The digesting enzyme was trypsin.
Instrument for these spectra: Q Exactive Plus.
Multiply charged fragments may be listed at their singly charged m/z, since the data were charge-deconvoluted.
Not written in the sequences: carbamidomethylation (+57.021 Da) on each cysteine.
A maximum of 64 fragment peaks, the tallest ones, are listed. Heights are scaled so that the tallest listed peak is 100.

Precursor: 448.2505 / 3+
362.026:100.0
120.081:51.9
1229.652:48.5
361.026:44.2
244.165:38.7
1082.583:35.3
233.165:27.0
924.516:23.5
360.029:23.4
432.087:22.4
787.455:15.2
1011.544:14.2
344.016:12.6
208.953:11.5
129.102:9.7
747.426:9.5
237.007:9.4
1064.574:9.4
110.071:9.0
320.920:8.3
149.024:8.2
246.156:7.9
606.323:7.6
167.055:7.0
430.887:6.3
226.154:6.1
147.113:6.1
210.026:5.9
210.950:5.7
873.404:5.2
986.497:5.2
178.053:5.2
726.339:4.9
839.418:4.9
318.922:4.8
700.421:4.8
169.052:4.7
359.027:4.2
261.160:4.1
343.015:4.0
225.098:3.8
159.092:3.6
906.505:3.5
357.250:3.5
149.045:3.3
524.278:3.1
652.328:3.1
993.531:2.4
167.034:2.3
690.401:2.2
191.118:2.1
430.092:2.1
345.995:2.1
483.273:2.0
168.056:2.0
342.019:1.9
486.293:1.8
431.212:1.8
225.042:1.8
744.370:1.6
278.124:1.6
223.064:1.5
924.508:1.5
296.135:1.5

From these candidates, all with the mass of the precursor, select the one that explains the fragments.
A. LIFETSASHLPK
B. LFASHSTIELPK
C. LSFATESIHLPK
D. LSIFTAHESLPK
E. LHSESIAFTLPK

B fits best. Totals of matched b and y ions: 5 for A, 13 for B, 6 for C, 5 for D and 5 for E.

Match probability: 99%
Assigned peaks: y1 = 147.113 | y2 = 244.165 | y3 = 357.250 | y4 = 486.293 | y6 = 700.421 | y7 = 787.455 | y8 = 924.516 | y9 = 1011.544 | y10 = 1082.583 | y11 = 1229.652 | b2 = 261.160 | b7 = 744.370 | b9 = 986.497 | y1-H2O = 129.102 | y2-H2O = 226.154 | y8-H2O = 906.505 | y9-H2O = 993.531 | y10-H2O = 1064.574 | y11-H2O++ = 606.323 | a2 = 233.165 | internal SH = 225.098 | internal ASH-H2O = 278.124 | internal ASH = 296.135 | internal STIE = 431.212 | imm H = 110.071 | imm F = 120.081